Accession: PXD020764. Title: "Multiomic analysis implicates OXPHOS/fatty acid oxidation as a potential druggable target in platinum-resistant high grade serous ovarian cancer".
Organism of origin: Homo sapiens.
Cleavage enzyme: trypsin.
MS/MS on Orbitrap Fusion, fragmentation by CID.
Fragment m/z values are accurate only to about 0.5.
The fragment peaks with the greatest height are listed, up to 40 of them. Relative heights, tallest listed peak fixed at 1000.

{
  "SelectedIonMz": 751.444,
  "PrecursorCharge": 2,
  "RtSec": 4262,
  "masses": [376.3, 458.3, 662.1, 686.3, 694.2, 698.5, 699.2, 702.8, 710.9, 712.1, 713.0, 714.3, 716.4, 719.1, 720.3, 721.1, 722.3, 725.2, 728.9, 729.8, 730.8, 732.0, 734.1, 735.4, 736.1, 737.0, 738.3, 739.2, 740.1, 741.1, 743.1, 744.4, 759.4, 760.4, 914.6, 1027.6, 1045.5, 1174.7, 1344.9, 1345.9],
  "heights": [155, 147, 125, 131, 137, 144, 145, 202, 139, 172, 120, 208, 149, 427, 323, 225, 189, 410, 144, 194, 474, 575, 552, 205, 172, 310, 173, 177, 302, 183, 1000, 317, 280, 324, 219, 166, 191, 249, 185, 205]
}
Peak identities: b4-H2O 725.2; y7 759.4; y9-NH3 1027.6; b2 458.3
Candidate peptides:
* (tmt)-VEK(ac)DGLILTSR - highly likely
Elemental formula: C63[13C]4H117N16[15N]O21
Theoretical neutral mass: 1500.8714 Da
Bonds covered: 2 of 10
Organism: Homo sapiens
Observed mass: 1500.873 Da